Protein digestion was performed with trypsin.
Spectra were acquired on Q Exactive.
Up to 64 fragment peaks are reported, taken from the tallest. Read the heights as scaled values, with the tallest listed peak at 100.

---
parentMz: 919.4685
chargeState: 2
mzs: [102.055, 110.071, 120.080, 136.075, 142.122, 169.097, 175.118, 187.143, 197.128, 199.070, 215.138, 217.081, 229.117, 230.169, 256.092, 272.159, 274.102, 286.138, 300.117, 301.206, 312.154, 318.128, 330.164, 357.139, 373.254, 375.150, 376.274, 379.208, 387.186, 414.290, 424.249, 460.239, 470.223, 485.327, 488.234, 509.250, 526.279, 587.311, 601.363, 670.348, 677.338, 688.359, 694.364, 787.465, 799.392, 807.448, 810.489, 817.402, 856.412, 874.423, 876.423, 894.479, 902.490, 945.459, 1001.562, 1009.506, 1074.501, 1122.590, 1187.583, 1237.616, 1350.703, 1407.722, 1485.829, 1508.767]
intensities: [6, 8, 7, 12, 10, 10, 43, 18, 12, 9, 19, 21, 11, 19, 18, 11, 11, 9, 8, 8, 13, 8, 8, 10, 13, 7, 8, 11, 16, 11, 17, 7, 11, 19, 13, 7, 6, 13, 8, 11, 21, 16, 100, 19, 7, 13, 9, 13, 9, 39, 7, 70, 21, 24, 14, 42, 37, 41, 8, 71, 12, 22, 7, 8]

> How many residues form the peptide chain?
The peptide has 17 residues.

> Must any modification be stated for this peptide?
No.

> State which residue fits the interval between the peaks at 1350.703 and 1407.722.
It works out to 57.019, which fits glycine (G) (residue mass 57.021).

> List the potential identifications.
LTDTGIDLDSIPAFGFR [confident, 99%]

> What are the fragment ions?
120.080 [immonium F], 169.097 [int. PA], 175.118 [y1], 187.143 [a2], 197.128 [b2-H2O], 199.070 [int. TD-H2O], 215.138 [b2], 217.081 [int. TD], 229.117 [int. ID], 256.092 [int. DTG-H2O], 272.159 [int. TGI], 274.102 [int. DTG], 286.138 [int. GID], 300.117 [int. TDT-H2O], 312.154 [b3-H2O], 318.128 [int. TDT], 330.164 [b3], 375.150 [int. TDTG], 379.208 [y3], 387.186 [int. DTGI], 460.239 [a5], 470.223 [b5-H2O], 488.234 [b5], 509.250 [y4-NH3], 526.279 [y4], 677.338 [y6-NH3], 694.364 [y6], 807.448 [y7], 894.479 [y8], 1009.506 [y9], 1122.590 [y10], 1237.616 [y11], 1350.703 [y12], 1407.722 [y13], 1508.767 [y14]